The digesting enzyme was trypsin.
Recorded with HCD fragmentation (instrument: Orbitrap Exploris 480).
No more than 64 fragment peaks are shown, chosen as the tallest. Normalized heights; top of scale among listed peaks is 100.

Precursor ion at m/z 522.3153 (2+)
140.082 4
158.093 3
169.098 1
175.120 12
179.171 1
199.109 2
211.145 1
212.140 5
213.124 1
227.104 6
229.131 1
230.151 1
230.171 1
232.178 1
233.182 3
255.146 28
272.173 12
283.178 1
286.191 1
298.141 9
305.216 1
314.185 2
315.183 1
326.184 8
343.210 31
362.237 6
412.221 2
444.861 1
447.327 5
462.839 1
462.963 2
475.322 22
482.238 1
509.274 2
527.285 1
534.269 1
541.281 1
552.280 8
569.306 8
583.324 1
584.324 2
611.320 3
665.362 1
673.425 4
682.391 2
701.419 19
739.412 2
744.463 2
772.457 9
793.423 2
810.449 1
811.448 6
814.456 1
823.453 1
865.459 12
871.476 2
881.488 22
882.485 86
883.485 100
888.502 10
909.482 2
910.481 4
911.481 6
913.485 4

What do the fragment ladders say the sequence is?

The precursor ion at m/z 522.3153 carries charge 2+, so its neutral mass is 1042.616 Da.

The y series is read from the C-terminus and starts from water plus a proton (19.018):
y1 175.120: +156.102 = R
y2 272.173: +97.053 = P
y3 343.210: +71.037 = A
y5 569.306: +226.096 = a gap that could be E + P
y6 682.391: +113.085 = L/I
Last y ion to whole peptide (MH+): 361.23 = G with the terminal +304.21

Beginning at a proton (1.007), read the b ions from the N-terminus:
b1 362.237: +361.230 = G with the terminal +304.21
b2 475.322: +113.085 = L/I
b4 701.419: +226.097 = a gap that could be E + P
b5 772.457: +71.038 = A
From the final b ion to the whole peptide (MH+ minus water): 253.16 = a gap that could be P + R

What the steps support is [+304.2071]-GL[gap 226.097]APR; they leave the rest open. Each L may be isoleucine.

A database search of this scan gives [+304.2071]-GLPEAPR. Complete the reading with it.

- PE: calculated 226.095, observed 226.097
Whole peptide: calculated 1042.610 Da, measured 1042.616.

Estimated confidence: 0.95
Matched peaks: y1-NH3 (158.093), y1 (175.120), y2-NH3 (255.146), y2 (272.173), int(PEA) (298.141), intact tag (305.216), y3-NH3 (326.184), y3 (343.210), b1 (362.237), a2 (447.327), b2 (475.322), y5-NH3 (552.280), y5 (569.306), y6-NH3 (665.362), a4 (673.425), y6 (682.391), b4 (701.419), a5 (744.463), b5 (772.457)